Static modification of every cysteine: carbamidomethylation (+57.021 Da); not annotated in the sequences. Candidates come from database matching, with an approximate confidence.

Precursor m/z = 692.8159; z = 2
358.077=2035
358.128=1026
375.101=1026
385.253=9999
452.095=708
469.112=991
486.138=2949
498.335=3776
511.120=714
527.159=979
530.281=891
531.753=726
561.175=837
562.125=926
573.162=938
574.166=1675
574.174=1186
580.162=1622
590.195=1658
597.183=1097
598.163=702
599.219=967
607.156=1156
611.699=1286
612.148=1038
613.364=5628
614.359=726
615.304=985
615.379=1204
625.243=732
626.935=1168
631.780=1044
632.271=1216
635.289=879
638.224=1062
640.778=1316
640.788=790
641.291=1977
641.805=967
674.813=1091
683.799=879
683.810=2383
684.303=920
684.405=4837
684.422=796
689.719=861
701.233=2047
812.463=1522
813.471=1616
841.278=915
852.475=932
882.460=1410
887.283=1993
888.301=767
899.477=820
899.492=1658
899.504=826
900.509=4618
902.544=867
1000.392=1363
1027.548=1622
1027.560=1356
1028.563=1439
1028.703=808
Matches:
1. NY(ph)QSQADIPIR [0.99]
Monoisotopic mass: 1383.6184 Da; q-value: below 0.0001; Protein: Zinc finger protein 638 (ZNF638, Q14966); Protein's organism: Homo sapiens; Observed mass: 1383.617 Da; Residues whose order the peaks leave open: N1-Y2, P9-R11
Assignments:
358.077=2035 = b2
358.128=1026 = ?
375.101=1026 = ?
385.253=9999 = y3
452.095=708 = ?
469.112=991 = b3-NH3
486.138=2949 = b3
498.335=3776 = y4
511.120=714 = ?
527.159=979 = ?
530.281=891 = ?
531.753=726 = ?
561.175=837 = ?
562.125=926 = ?
573.162=938 = b4
574.166=1675 = ?
574.174=1186 = ?
580.162=1622 = ?
590.195=1658 = ?
597.183=1097 = ?
598.163=702 = ?
599.219=967 = ?
607.156=1156 = ?
611.699=1286 = ?
612.148=1038 = ?
613.364=5628 = y5
614.359=726 = ?
615.304=985 = ?
615.379=1204 = ?
625.243=732 = ?
626.935=1168 = ?
631.780=1044 = ?
632.271=1216 = ?
635.289=879 = ?
638.224=1062 = ?
640.778=1316 = ?
640.788=790 = ?
641.291=1977 = ?
641.805=967 = ?
674.813=1091 = ?
683.799=879 = ?
683.810=2383 = prec-H2O²⁺
684.303=920 = prec-NH3²⁺
684.405=4837 = y6
684.422=796 = ?
689.719=861 = ?
701.233=2047 = b5
812.463=1522 = y7
813.471=1616 = ?
841.278=915 = ?
852.475=932 = ?
882.460=1410 = y8-NH3
887.283=1993 = b7
888.301=767 = ?
899.477=820 = ?
899.492=1658 = y8
899.504=826 = ?
900.509=4618 = ?
902.544=867 = ?
1000.392=1363 = b8
1027.548=1622 = y9
1027.560=1356 = ?
1028.563=1439 = ?
1028.703=808 = ?

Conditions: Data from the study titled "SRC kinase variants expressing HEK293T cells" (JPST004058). The analysed material came from Homo sapiens. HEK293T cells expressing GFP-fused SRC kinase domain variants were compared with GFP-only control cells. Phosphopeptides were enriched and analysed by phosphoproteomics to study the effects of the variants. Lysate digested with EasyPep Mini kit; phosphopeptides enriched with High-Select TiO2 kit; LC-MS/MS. Proteolytic enzyme: trypsin.